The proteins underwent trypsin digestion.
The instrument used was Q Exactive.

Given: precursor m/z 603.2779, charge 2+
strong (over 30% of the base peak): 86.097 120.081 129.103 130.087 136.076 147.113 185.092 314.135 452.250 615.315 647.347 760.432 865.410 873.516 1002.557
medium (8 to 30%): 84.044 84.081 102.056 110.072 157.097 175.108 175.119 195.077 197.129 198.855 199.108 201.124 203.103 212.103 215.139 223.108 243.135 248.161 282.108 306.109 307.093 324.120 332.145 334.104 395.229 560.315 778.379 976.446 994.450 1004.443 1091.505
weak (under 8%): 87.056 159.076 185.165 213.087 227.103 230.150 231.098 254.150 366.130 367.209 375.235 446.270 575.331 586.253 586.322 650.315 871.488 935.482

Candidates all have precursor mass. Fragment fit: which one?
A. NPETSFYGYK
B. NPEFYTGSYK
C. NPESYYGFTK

Choice C, NPESYYGFTK. b and y ions matched: 5 for A, 5 for B and 10 for C.

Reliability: 0.99
Matched peaks: 147.113 (y1), 248.161 (y2), 395.229 (y3), 452.250 (y4), 615.315 (y5), 778.379 (y6), 865.410 (y7), 994.450 (y8), 1091.505 (y9), 212.103 (b2), 129.103 (y1-H2O), 130.087 (y1-NH3), 230.150 (y2-H2O), 976.446 (y8-H2O), 195.077 (b2-NH3), 324.120 (b3-NH3), 87.056 (a1), 314.135 (int. PES), 84.044 (immonium E-H2O), 84.081 (immonium K-NH3), 102.056 (immonium E), 120.081 (immonium F), 136.076 (immonium Y)
Another precursor seems to contribute: TTEILSNASLR (2+), giving 175.119 (y1), 203.103 (b2), 332.145 (b3), 375.235 (y3), 446.270 (y4), 560.315 (y5), 647.347 (y6), 760.432 (y7), 873.516 (y8), 1002.557 (y9)